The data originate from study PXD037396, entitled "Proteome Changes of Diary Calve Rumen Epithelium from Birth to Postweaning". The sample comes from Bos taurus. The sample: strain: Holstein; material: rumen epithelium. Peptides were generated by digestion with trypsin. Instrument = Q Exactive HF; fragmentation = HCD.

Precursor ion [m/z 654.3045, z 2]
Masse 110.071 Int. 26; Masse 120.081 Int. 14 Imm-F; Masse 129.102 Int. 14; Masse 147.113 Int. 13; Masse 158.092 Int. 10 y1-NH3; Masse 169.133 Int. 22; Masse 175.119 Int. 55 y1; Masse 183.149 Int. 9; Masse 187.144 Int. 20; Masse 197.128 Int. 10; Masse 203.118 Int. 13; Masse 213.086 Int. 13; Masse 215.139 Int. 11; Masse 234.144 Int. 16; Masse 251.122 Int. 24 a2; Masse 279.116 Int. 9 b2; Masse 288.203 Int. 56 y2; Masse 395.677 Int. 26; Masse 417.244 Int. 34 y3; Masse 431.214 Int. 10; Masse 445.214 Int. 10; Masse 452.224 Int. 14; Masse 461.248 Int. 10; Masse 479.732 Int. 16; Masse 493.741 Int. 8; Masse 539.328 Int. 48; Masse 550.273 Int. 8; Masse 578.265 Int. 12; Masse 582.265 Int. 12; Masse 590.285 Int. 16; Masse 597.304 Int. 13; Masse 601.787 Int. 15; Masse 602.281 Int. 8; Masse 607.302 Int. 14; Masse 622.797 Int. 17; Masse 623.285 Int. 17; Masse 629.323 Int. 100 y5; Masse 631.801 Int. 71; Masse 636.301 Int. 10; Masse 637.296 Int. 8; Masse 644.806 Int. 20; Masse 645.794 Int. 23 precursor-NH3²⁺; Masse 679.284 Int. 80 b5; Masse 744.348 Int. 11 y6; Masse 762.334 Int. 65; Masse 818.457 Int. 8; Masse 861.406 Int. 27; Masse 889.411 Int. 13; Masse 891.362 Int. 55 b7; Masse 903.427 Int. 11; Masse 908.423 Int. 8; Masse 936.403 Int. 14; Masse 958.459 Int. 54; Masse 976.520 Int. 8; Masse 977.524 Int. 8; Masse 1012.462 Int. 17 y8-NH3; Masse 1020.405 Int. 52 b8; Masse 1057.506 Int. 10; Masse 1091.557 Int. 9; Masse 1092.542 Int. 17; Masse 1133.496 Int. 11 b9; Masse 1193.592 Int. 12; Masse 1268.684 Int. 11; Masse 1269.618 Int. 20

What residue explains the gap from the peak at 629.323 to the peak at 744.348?
The interval measures 115.025 and matches aspartate (D), residue mass 115.027.

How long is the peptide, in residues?
A total of 10 residues.

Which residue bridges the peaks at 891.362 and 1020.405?
That is a gap of 129.043, so it matches glutamate (E) (residue mass 129.043).

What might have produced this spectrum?
FMERDPDELR - 99%
Another precursor seems to contribute: LPNQTHPDVPVGDESQAR (3+), giving y4 461.25, y5 590.29, y7 762.33, y8 861.41, b8 903.43, y9 958.46